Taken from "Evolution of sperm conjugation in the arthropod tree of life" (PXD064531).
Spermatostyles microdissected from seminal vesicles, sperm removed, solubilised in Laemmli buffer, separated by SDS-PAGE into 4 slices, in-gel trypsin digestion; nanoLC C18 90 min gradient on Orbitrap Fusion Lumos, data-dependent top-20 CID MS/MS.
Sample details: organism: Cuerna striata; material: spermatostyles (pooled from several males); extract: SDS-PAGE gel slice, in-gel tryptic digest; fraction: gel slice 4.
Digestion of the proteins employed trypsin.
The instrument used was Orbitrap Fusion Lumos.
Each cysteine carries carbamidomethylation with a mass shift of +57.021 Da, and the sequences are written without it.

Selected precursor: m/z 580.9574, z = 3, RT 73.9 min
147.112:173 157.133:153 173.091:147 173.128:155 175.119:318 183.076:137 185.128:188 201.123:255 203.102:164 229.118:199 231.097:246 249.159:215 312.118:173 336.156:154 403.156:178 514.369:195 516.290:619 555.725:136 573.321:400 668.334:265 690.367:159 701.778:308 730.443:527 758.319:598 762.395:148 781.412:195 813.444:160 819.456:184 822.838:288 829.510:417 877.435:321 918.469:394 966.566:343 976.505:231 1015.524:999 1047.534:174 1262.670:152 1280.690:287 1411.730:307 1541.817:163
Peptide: EAEMEANHVTDLIIR (confidence 99%)
Monoisotopic mass: 1739.8512 Da; Cleavages seen: 7 of 14; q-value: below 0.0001; Protein: Uncharacterized protein (g.22826, A0A1B6GFY3); Location: 269-283; Order not fixed by the main ion series: E1-E3, E5-N7, T10-D11
Peak assignments:
147.112 173 ?
157.133 153 ?
173.091 147 a2
173.128 155 ?
175.119 318 y1
183.076 137 b2-H2O
185.128 188 ?
201.123 255 ?
203.102 164 ?
229.118 199 ?
231.097 246 ?
249.159 215 ?
312.118 173 b3-H2O
336.156 154 ?
403.156 178 ?
514.369 195 y4
516.290 619 ?
555.725 136 ?
573.321 400 ?
668.334 265 ?
690.367 159 ?
701.778 308 ?
730.443 527 y6
758.319 598 ?
762.395 148 ?
781.412 195 ?
813.444 160 ?
819.456 184 ?
822.838 288 ?
829.510 417 y7
877.435 321 ?
918.469 394 ?
966.566 343 y8
976.505 231 ?
1015.524 999 ?
1047.534 174 ?
1262.670 152 y11-H2O
1280.690 287 y11
1411.730 307 y12
1541.817 163 ?
Further peaks fit a co-eluting peptide: LSNVVLTPHISSATFR, charge 3, m/z 581.32; its peaks: 201.12 -> b2; 668.33 -> y6; 781.41 -> y7; 918.47 -> y8; 1015.52 -> y9